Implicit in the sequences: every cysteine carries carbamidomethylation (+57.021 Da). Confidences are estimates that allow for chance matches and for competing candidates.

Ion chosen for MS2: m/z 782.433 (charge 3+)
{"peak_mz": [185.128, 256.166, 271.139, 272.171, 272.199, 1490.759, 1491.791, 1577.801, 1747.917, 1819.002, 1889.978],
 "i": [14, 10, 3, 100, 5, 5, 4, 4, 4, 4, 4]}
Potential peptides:
- AIAAGLSPDLLDRELGGVIPDPR 0.60
Measured neutral mass: 2344.277 Da
Peak assignments: 272.171 is y2, 185.128 is b2, 256.166 is b3

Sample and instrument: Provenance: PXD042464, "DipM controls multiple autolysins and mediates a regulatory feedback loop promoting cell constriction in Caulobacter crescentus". The sample was sourced from Caulobacter vibrioides. Sample details: strain: NA1000 derivative; material: cells; extract: anti-FLAG co-immunoprecipitation after formaldehyde crosslinking. Protease: trypsin. The fragmentation method was HCD, and the measurements were made on Q Exactive Plus.